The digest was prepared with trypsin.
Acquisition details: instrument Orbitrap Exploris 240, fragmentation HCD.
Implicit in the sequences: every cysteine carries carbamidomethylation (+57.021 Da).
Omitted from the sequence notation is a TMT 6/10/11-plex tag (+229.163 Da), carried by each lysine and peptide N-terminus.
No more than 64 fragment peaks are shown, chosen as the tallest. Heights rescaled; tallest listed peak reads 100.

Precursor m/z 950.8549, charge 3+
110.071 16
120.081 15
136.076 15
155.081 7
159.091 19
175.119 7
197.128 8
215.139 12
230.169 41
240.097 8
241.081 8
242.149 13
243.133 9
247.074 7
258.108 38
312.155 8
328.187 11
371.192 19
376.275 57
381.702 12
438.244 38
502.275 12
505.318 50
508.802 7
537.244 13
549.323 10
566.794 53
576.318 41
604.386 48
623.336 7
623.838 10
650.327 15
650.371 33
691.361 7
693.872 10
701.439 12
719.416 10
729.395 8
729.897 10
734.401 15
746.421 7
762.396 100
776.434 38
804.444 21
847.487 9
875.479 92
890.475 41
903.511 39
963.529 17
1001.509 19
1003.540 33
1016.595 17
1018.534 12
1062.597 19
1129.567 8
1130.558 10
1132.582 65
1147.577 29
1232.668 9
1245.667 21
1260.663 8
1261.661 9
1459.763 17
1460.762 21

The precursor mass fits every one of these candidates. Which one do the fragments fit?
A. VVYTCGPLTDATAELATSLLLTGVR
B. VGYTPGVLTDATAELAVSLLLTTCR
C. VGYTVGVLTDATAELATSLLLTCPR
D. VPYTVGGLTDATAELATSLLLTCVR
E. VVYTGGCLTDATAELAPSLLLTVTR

Result: B, VGYTPGVLTDATAELAVSLLLTTCR. The b and y ion matches total 2 for A, 12 for B, 4 for C, 6 for D and 2 for E.

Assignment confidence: firm, 99%
Identified fragments:
230.169: tag ion
903.511: b_7+
650.371: b_4+
804.444: b_6+
1062.597: y_9+
1016.595: b_8+
963.529: y_8+
650.327: y_5+
136.076: immonium Y
537.244: y_4+
549.323: b_3+
1232.668: b_10+
1261.661: y_24++
175.119: y_1+